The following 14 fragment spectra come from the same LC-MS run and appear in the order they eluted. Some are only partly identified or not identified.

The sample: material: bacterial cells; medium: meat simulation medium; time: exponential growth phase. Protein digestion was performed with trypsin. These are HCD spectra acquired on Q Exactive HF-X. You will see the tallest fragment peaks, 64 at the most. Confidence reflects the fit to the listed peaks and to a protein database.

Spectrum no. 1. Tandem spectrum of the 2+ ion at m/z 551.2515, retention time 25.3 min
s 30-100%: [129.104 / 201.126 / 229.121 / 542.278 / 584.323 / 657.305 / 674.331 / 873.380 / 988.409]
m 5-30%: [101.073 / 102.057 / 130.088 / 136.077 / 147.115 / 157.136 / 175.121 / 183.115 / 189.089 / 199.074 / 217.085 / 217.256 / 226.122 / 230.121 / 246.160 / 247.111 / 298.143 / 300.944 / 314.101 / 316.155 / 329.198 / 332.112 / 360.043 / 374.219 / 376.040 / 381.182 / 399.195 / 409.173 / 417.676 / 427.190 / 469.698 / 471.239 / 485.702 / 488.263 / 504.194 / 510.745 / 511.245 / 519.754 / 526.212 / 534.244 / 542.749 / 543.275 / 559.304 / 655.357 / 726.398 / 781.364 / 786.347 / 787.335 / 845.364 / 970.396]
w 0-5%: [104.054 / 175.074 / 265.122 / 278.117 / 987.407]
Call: unknown

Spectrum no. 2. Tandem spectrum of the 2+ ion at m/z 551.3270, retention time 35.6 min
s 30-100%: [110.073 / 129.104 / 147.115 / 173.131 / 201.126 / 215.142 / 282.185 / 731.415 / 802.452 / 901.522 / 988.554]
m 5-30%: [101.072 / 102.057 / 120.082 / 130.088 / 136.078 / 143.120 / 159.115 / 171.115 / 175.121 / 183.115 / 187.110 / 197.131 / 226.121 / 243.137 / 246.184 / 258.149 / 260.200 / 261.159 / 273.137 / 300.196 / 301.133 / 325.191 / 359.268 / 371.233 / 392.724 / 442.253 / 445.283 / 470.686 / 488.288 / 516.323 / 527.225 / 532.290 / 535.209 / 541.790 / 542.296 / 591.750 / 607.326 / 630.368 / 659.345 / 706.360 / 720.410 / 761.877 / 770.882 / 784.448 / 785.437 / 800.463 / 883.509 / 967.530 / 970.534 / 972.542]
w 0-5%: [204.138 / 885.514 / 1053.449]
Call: ISVATNAGQIK
Confidence: 99%
Interpreted peaks: y1 147.115; y2 260.200; y4 445.283; y5 516.323; y6 630.368; y7 731.415; y8 802.452; y9 901.522; y10 988.554; b2 201.126; b3 300.196; b4 371.233; y1-H2O 129.104; y1-NH3 130.088; y8-H2O 784.448; y8-H2O 2+ 392.724; y9-H2O 883.509; b2-H2O 183.115; b3-H2O 282.185; a2 173.131; internal-VA-CO 143.120; internal-SV-CO 159.115; internal-VA 171.115; internal-SV 187.110; internal-SVA 258.149; Imm-Q 101.072

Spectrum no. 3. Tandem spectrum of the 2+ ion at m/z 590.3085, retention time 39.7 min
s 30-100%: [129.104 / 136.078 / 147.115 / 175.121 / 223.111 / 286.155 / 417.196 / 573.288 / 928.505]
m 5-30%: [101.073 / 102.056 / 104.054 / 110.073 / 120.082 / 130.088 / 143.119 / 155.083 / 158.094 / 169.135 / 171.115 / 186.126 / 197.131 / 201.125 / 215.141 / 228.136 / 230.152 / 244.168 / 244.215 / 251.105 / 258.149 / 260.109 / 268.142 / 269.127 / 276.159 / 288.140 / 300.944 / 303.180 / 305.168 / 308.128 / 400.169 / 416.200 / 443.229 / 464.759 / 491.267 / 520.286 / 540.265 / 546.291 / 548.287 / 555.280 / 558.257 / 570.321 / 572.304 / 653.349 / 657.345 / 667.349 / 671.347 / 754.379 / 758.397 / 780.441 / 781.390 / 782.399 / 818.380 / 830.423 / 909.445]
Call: SYGLTHMIEK at M+1
Confidence: 99%
Interpreted peaks: y1 147.115; y2 276.159; y4 520.286; y5 657.345; y6 758.397; y8 928.505; y8 2+ 464.759; y9 2+ 546.291; b2 251.105; b3 308.128; y1-H2O 129.104; y1-NH3 130.088; y2-H2O 258.149; b8-H2O 2+ 443.229; a2 223.111; Imm-E 102.056; Imm-M 104.054; Imm-H 110.073; Imm-Y 136.078

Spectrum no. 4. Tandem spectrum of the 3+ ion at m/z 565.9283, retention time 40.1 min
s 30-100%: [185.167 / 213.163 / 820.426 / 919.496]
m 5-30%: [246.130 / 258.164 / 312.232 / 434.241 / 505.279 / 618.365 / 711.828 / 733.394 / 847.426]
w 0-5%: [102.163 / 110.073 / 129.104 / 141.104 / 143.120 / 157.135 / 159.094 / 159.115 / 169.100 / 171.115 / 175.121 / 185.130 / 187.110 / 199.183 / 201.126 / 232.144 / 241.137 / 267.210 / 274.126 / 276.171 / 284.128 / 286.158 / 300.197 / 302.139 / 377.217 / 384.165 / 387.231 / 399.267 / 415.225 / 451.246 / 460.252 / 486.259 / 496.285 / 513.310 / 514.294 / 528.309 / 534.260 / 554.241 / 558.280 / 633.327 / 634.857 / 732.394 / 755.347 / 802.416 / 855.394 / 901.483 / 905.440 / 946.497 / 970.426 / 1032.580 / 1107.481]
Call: C(cam)LPAFHDTETEYGR
Confidence: 70%
Interpreted peaks: y1 175.121; y2 232.144; y7 855.394; y8 970.426; y9 1107.481; y9 2+ 554.241; y12 2+ 711.828; b2 274.126; a2 246.130; Imm-H 110.073

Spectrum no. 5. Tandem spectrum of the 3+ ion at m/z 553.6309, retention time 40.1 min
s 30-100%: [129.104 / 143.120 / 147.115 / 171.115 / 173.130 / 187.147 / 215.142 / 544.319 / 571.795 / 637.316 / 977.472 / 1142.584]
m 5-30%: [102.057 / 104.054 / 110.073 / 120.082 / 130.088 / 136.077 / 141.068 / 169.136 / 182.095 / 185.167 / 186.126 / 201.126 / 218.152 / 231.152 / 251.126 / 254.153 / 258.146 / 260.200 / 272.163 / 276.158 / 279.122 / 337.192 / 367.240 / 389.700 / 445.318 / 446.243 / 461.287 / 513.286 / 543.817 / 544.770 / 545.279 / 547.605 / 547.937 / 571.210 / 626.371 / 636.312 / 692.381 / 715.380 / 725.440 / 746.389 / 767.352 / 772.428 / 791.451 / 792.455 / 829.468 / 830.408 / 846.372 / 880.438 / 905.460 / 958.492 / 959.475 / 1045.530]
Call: AVTLMPSEGPDDVKAK at M+1
Confidence: 99%
Interpreted peaks: y1 147.115; y2 218.152; y4 445.318; y7 772.428; y9 958.492; y10 1045.530; y11 1142.584; y11 2+ 571.795; y12 2+ 637.316; b2 171.115; b3 272.163; y1-H2O 129.104; y1-NH3 130.088; y2-NH3 201.126; b3-H2O 254.153; b4-H2O 367.240; a2 143.120; Imm-E 102.057; Imm-M 104.054

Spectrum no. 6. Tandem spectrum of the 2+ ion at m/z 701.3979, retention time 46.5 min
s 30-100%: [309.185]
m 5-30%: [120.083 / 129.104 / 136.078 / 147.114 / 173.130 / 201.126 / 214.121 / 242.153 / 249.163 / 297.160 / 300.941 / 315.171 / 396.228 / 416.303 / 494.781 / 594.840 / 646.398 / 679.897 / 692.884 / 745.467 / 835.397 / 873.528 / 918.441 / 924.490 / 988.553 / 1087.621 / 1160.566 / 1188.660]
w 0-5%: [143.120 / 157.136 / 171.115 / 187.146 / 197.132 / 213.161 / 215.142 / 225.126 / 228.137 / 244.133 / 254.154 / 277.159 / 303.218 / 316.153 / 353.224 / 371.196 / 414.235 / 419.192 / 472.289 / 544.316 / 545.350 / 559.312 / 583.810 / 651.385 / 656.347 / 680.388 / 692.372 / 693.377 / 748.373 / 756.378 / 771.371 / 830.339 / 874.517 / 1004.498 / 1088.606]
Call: (carb)-GLTVDQVTELRK
Confidence: 85%
Interpreted peaks: y1 147.114; y2 303.218; y3 416.303; y4 545.350; y5 646.398; y6 745.467; y7 873.528; y8 988.553; y8 2+ 494.781; y9 1087.621; y9 2+ 544.316; y10 1188.660; y10 2+ 594.840; y11 2+ 651.385; b2 214.121; b3 315.171; b4 414.235; y1-H2O 129.104; b3-H2O 297.160; b4-H2O 396.228; parent-NH3 2+ 692.884; internal-TVD 316.153

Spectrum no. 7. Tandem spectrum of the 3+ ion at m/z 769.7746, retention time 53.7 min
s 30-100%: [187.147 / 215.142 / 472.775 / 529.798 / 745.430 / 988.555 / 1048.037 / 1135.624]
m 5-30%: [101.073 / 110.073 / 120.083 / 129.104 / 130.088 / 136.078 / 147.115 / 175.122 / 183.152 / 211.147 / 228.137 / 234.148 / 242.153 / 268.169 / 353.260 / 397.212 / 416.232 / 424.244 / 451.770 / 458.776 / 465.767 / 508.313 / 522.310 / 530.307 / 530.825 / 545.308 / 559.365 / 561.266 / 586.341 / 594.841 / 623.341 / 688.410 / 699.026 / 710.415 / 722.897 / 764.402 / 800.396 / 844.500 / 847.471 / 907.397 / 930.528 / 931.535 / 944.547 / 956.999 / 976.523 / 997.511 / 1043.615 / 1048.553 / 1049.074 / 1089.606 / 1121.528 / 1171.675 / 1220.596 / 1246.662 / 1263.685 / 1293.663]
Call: LPGLVAHQQVQFGSVGEGLTIR at M+1
Confidence: 99%
Interpreted peaks: y1 175.122; y5 559.365; y7 745.430; y8 844.500; y9 931.535; y10 988.555; y11 1135.624; y12 1263.685; b2 211.147; b3 268.169; b9 944.547; b9 2+ 472.775; b10 1043.615; b10 2+ 522.310; b11 1171.675; b11 2+ 586.341; y12-NH3 1246.662; y12-H2O 2+ 623.341; b14-H2O 2+ 722.897; a2 183.152; internal-LT-CO 187.147; internal-LT 215.142; internal-QV 228.137; Imm-Q 101.073; Imm-H 110.073; Imm-F 120.083

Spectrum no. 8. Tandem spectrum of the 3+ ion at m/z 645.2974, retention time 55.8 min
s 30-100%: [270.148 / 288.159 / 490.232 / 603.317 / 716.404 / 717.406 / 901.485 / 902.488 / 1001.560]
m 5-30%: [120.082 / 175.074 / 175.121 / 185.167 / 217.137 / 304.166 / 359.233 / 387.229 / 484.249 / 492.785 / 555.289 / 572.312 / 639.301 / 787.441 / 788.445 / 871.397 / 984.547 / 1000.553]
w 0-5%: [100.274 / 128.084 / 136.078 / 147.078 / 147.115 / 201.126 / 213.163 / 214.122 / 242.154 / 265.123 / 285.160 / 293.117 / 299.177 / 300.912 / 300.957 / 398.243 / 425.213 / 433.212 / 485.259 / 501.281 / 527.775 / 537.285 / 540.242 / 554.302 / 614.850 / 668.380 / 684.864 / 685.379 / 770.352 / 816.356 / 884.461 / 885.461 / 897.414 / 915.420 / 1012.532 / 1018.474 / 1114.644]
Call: AMM(ox)HLDTVFTMVDYDK at M+1
Confidence: 45%
Not ruled out: AM(ox)MHLDTVFTMVDYDK at M+1 (prob. 20%)
Interpreted peaks for the leading candidate: y1 147.115; y3 425.213; y4 540.242; y5 639.301; y6 770.352; y7 871.397; y8 1018.474; b7 816.356; b8 915.420; b8-H2O 897.414; Imm-F 120.082; Imm-Y 136.078

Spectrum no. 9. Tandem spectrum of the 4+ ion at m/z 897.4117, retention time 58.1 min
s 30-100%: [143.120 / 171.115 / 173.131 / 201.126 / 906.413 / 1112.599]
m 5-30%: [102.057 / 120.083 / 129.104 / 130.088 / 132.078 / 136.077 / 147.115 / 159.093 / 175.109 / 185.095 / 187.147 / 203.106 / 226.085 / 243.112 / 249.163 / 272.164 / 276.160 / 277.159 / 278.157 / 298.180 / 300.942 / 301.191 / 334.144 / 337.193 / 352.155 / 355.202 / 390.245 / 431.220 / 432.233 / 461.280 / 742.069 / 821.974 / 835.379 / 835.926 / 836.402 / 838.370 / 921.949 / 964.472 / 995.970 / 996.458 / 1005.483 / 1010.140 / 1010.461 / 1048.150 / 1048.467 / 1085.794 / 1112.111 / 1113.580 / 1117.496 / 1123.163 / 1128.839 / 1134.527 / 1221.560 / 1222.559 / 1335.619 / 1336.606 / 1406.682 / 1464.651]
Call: TVNQDDNEMYHTFFGDTAGRPGTEFTVFEMK at M+2
Confidence: 45%
Not ruled out: TVNQDDN(deam)EMYHTFFGDTAGRPGTEFTVFEMK at M+1 (prob. 5%); TVN(deam)QDDNEMYHTFFGDTAGRPGTEFTVFEMK at M+1 (prob. 5%)
Interpreted peaks for the leading candidate: y1 147.115; y2 278.157; y15 2+ 835.926; y17 2+ 921.949; y29 3+ 1128.839; b2 201.126; y1-H2O 129.104; y1-NH3 130.088; a2 173.131; Imm-E 102.057; Imm-F 120.083; Imm-Y 136.077

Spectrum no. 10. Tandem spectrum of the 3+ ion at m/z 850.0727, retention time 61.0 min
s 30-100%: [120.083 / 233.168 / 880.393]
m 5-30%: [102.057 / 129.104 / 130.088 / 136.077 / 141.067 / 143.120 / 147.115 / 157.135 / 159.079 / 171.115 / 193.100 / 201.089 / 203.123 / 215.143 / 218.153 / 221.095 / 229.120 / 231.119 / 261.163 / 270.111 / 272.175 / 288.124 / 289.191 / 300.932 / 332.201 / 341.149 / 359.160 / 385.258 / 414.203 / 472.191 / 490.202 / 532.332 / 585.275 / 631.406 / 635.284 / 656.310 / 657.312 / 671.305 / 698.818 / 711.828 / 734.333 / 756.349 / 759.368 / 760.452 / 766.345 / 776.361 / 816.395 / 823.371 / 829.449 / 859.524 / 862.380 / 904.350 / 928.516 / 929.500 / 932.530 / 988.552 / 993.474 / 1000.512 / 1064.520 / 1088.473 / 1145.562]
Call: GTEAMLAFNPDTIVALGGGSAM(ox)DAAK and an aluminium ion in place of three protons (+23.958 Da), position not fixed by the fragments
Confidence: 40%
Interpreted peaks: y1 147.115; y2 218.153; y3 289.191; y8 766.345; y9 823.371; y10 880.393; y11 993.474; y12 1064.520; b2 159.079; b3 288.124; b4 359.160; b5 490.202; y1-H2O 129.104; y1-NH3 130.088; y9-CH4SO 759.368; y10-CH4SO 816.395; y10-H2O 862.380; y12-CH4SO 1000.512; y13-H2O 1145.562; b2-H2O 141.067; b3-H2O 270.111; b4-H2O 341.149; b5-H2O 472.191; b6-H2O 585.275; b7-H2O 656.310; internal-VA-CO 143.120; internal-VA 171.115; internal-EA 201.089; internal-TI 215.143; internal-LAF 332.201; Imm-E 102.057; Imm-F 120.083

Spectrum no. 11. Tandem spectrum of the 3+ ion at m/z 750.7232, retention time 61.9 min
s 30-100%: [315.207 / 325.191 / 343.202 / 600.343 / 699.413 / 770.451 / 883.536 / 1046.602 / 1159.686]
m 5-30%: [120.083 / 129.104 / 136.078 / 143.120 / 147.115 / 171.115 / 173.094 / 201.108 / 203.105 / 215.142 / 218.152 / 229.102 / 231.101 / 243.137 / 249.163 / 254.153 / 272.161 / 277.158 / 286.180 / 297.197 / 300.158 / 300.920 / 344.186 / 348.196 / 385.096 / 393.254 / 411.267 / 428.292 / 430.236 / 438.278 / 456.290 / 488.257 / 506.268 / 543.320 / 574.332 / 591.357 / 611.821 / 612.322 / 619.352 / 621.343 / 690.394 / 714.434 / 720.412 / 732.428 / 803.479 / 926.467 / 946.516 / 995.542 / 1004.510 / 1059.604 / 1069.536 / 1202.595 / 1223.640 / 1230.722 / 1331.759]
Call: IEGVYAMHGN(deam)LTSGVVELFGR
Confidence: 40%
Interpreted peaks: y5 621.343; y6 720.412; y17 2+ 926.467; y19 2+ 1004.510; b2 243.137; b3 300.158; y9-NH3 946.516; a2 215.142; a3 272.161; Imm-F 120.083; Imm-Y 136.078

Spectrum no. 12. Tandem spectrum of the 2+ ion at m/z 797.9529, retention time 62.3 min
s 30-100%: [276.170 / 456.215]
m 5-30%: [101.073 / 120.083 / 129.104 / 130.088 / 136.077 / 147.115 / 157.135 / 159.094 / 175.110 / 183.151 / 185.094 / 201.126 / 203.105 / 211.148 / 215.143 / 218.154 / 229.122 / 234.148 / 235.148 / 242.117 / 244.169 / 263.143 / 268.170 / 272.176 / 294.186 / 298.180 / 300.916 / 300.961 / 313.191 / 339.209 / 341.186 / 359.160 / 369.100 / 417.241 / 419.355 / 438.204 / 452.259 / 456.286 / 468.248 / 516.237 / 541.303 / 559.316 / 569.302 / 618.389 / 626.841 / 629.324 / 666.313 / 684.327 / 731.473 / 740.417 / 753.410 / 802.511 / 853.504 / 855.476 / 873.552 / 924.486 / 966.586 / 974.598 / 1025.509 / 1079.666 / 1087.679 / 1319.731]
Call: N(deam)ESALLLLHVIDTR
Confidence: 60%
Interpreted peaks: y2 276.170; y6 740.417; y7 853.504; y8 966.586; y9 1079.666; b5 516.237; b6 629.324; b8 855.476; b12 1319.731

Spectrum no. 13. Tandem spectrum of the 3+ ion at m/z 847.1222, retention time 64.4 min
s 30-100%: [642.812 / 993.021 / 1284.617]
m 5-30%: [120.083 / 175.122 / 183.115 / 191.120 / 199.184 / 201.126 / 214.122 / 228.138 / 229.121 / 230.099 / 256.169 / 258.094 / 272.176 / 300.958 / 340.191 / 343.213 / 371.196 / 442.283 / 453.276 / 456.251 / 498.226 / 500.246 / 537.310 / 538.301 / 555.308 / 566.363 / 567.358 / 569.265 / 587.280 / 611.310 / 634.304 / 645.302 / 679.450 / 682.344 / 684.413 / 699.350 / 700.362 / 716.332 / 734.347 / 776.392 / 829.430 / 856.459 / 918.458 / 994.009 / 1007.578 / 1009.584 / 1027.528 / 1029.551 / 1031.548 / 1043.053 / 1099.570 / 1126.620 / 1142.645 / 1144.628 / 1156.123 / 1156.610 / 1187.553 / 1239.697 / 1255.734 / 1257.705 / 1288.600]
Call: EVLNVPELILIPC(cam)GNGDEIVAPR and a sodium ion in place of a proton (+21.982 Da), position not fixed by the fragments
Confidence: 90%
Interpreted peaks: y1 175.122; y2 272.176; y3 343.213; y4 442.283; y6 684.413; y8 856.459; y10 1027.528; y11 1187.553; y12 1284.617; y12 2+ 642.812; y13 2+ 699.350; y18 2+ 993.021; y20 2+ 1099.570; y21 2+ 1156.123; b2 229.121; b4 456.251; b10 1142.645; b11 1255.734; y12-NH3 2+ 634.304; b5-H2O 537.310; b5-NH3 538.301; a2 201.126; internal-NV 214.122; internal-LN 228.138; internal-PC(cam)-CO 230.099; internal-PC(cam) 258.094

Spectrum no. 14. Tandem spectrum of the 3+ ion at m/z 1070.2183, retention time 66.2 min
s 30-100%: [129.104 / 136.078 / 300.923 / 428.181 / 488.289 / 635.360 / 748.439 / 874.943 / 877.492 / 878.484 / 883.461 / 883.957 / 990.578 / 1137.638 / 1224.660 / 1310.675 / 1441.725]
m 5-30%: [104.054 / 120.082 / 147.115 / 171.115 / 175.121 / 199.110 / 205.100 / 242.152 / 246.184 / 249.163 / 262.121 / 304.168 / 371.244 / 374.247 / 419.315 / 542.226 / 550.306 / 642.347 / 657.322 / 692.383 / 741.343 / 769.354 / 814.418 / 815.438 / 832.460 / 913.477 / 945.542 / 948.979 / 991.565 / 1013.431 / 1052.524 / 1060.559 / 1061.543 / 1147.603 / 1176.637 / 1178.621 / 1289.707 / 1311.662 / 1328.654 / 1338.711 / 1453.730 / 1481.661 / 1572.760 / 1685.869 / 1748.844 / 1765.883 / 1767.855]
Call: LKINFSEISDYMPTNDNSFIEIFNQVK at M+2
Confidence: 98%
Interpreted peaks: y1 147.115; y2 246.184; y3 374.247; y4 488.289; y5 635.360; y6 748.439; y7 877.492; y8 990.578; y9 1137.638; y10 1224.660; y11 1338.711; y12 1453.730; y15 1765.883; y15 2+ 883.461; y16 2+ 948.979; b7 832.460; b8 945.542; b10 1147.603; b11 1310.675; b12 1441.725; y1-H2O 129.104; y15-NH3 1748.844; y15-NH3 2+ 874.943; b7-NH3 815.438; internal-PT-CO 171.115; internal-PT 199.110; internal-NF 262.121; internal-PTND 428.181; internal-PTNDN 542.226; Imm-M 104.054; Imm-F 120.082; Imm-Y 136.078; y15 2+ iso1 883.957